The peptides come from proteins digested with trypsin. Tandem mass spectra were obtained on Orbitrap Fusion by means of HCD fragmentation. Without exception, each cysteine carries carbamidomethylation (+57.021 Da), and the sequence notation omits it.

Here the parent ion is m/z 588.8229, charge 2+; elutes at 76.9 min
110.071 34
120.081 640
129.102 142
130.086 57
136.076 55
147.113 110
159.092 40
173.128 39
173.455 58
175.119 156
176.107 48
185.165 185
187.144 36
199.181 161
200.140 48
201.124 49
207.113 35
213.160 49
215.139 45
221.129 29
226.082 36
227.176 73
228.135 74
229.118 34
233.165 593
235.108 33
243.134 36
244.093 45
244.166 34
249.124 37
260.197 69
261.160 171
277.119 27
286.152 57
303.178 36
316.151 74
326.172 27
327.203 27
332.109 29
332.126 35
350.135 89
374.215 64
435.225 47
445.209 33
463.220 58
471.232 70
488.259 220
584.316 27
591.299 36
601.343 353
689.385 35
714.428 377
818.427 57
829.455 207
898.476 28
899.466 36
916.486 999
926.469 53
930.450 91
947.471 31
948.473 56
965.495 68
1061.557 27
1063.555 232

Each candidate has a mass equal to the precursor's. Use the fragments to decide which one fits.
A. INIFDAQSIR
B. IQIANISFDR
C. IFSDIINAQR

Option: C; peptide: IFSDIINAQR.

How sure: 0.99
Ions assigned:
| m/z | ion |
|---|---|
| 120.08 | imm F |
| 175.12 | y1 |
| 199.18 | II-CO internal |
| 200.14 | IN-CO internal |
| 201.12 | DI-CO internal |
| 207.11 | FS-CO internal |
| 227.18 | II internal |
| 228.14 | IN internal |
| 229.12 | DI internal |
| 233.17 | a2 |
| 235.11 | FS internal |
| 261.16 | b2 |
| 286.15 | y2-NH3 |
| 303.18 | y2 |
| 316.15 | SDI internal |
| 332.13 | FSD-H2O internal |
| 350.14 | FSD internal |
| 374.22 | y3 |
| 435.23 | a4 |
| 445.21 | b4-H2O |
| 463.22 | b4 |
| 471.23 | y4-NH3 |
| 488.26 | y4 |
| 584.32 | y5-NH3 |
| 601.34 | y5 |
| 689.39 | b6 |
| 714.43 | y6 |
| 829.46 | y7 |
| 898.48 | y8-H2O |
| 899.47 | y8-NH3 |
| 916.49 | y8 |
| 1063.56 | y9 |